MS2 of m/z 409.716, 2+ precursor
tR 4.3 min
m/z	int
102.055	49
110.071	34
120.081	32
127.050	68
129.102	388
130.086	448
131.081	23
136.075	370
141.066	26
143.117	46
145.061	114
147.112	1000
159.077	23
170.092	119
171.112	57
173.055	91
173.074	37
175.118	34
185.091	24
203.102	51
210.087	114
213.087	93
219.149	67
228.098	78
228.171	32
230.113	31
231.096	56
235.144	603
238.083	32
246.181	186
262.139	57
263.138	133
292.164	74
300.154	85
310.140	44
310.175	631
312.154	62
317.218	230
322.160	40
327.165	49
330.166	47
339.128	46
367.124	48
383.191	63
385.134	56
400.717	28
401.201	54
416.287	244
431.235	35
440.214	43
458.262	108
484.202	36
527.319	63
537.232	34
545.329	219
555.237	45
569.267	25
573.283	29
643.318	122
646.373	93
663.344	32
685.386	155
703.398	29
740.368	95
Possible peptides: {"DGTEVAVK": 0.99}
Modifications: none | Matched intensity: 55% | Bond coverage: 7 of 7 | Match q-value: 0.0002 | Neutral mass: 817.417 Da
Identified fragments:
y1	147.112
y1-NH3	130.086
y1-H2O	129.102
y4	416.287
y3	317.218
y5	545.329
y2	246.181
y7-H2O	685.386
a2	145.061
y6	646.373
internal TE-H2O	213.087
b2	173.055
internal EVA	300.154
y5-H2O	527.319
internal TEV-H2O	312.154
internal VA	171.112
b4-H2O	385.134
internal TE	231.096
precursor-NH3++	401.201
internal TE-CO	203.102
imm. E	102.055
internal TEV	330.166
internal VA-CO	143.117
b6-H2O	555.237
b5-H2O	484.202
y2-H2O	228.171
y7	703.398
internal GT-H2O	141.066
internal GT-CO	131.081
internal GT	159.077

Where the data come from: Cleaved with trypsin. Which instrument? Orbitrap Fusion Lumos.